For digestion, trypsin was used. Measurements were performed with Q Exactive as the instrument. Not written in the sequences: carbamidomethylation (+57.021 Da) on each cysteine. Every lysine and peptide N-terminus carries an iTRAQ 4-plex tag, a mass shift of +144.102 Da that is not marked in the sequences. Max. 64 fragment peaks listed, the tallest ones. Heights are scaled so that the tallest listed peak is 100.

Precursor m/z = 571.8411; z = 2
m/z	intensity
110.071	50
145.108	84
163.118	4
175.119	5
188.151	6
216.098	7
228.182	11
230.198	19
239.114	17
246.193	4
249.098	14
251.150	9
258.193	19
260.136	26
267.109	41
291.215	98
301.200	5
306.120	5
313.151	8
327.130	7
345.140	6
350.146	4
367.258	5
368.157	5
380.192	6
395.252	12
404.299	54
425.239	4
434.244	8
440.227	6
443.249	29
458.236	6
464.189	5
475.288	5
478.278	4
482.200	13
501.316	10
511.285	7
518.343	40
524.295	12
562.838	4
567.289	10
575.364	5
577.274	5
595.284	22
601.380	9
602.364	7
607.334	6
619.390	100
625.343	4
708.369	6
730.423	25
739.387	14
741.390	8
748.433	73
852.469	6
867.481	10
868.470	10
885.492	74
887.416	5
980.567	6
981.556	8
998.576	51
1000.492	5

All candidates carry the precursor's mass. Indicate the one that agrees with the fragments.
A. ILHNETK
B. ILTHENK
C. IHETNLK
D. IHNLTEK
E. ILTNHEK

Candidate C. How many b and y ions match? 5 for A, 5 for B, 13 for C, 7 for D and 5 for E.

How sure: almost certain
Peak annotations: [(110.07, "imm. H"), (145.11, "tag ion"), (216.10, "int. TN"), (230.20, "a1"), (239.11, "int. HE-CO"), (249.10, "int. HE-H2O"), (258.19, "b1"), (267.11, "int. HE"), (291.22, "y1"), (327.13, "int. ETN-H2O"), (345.14, "int. ETN"), (350.15, "int. HET-H2O"), (367.26, "a2"), (368.16, "int. HET"), (395.25, "b2"), (404.30, "y2"), (434.24, "y6-H2O^2+"), (443.25, "y6^2+"), (482.20, "int. HETN"), (501.32, "y3-NH3"), (518.34, "y3"), (524.30, "b3"), (562.84, "precursor-H2O^2+"), (601.38, "y4-H2O"), (602.36, "y4-NH3"), (607.33, "b4-H2O"), (619.39, "y4"), (625.34, "b4"), (730.42, "y5-H2O"), (739.39, "b5"), (748.43, "y5"), (852.47, "b6"), (867.48, "y6-H2O"), (868.47, "y6-NH3"), (885.49, "y6")]